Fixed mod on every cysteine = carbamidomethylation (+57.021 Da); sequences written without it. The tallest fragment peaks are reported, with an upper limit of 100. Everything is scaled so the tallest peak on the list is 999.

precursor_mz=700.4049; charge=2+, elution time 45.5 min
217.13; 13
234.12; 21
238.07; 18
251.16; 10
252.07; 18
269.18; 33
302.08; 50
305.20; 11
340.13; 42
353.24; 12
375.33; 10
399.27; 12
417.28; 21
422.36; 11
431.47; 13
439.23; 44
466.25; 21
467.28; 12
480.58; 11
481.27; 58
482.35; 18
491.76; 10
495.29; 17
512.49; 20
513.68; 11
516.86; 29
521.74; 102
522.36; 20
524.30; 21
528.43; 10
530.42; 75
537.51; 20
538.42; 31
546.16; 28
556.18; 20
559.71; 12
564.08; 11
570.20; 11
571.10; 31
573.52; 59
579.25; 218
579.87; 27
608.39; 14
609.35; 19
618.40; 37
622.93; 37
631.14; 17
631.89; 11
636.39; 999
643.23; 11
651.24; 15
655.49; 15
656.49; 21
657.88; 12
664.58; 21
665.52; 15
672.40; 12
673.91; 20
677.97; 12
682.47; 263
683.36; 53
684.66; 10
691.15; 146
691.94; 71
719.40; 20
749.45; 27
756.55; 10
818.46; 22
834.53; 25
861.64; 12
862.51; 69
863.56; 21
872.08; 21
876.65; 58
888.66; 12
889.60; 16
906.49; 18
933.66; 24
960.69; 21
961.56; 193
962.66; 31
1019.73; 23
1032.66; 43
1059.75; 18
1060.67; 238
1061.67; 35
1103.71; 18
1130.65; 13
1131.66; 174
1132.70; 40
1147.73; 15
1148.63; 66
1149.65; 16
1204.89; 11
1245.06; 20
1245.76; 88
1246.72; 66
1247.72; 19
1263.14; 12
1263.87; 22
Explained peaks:
mz,ion
269.18,y2 +NK[Label:13C(6)15N(2)]
439.23,y4 +VA
538.42,y5 +V
876.65,y8 +PQI
579.25,y10^2 +DR[Label:13C(6)15N(4)]
524.30,b4
749.45,b6 +PQ
862.51,b7 +I
961.56,b8 +V
1060.67,b9 +V
1131.66,b10 +A
1245.76,b11 +N
834.53,a7
933.66,a8
1032.66,a9
521.74,y9^2 or b9-H2O^2
691.15,p-H2O^2
863.56,b7 13C
962.66,b8 13C
1061.67,b9 13C
1132.70,b10 13C
1246.72,b11 13C
Peptide call: LEDR[Label:13C(6)15N(4)]PQIVVANK[Label:13C(6)15N(2)], probability 99%
Theoretical neutral mass: 1398.7950 Da
Mass error: +0.2 ppm
Intensity explained: 37%
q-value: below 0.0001
Source protein: GTPase Obg (obg, A6QHI6)
Location: 272-283
Observed mass: 1398.795 Da

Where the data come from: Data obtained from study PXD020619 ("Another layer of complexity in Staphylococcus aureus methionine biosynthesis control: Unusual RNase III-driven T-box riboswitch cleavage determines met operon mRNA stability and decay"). The biological source of the sample is Staphylococcus aureus subsp. aureus str. Newman. The protease used was trypsin. Method used for fragmentation: CID. Fragment masses are of low resolution, good to about 0.5 m/z.